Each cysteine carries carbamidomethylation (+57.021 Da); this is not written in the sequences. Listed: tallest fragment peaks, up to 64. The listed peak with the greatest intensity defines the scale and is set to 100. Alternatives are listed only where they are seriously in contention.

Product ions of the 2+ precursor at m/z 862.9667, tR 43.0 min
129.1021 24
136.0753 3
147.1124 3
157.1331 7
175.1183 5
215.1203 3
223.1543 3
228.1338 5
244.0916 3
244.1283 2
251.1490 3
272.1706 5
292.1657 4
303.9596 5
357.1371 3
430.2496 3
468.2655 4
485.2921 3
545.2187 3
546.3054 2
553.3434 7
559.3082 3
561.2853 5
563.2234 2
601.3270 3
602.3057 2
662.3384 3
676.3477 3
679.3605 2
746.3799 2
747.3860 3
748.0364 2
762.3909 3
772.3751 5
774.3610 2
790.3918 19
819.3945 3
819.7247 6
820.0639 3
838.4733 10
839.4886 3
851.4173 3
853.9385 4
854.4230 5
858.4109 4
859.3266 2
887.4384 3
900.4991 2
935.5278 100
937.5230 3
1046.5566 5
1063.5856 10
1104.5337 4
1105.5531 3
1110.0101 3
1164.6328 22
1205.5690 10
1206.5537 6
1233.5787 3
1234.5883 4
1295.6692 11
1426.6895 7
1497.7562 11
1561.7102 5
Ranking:
1) KVAMMTQPPSTPALPR (very high)
PTMs: none; Elemental formula: C75H129N21O21S2; Error: +4.4 ppm; Share of listed intensity explained: 55%; Cleavages seen: 9 of 15; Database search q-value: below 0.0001; Protein's organism: Mus musculus; Residues whose order the peaks leave open: K1-V2, A3-M4, P9-T11, P12-L14
Peaks accounted for: y1 = 175.12, y2 = 272.17, b4 = 430.25, y9^2 = 468.27, y5 = 553.34, b5 = 561.29, b6 = 662.34, b7-H2O = 772.38, b7 = 790.39, y8 = 838.47, b8 = 887.44, y9 = 935.53, y10-NH3 = 1046.56, y10 = 1063.59, y11 = 1164.63, y12 = 1295.67, y14 = 1497.76

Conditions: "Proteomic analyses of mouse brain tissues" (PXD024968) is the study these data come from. Organism of origin: Mus musculus. The protease used was trypsin. Spectra were recorded on Q Exactive HF using HCD fragmentation.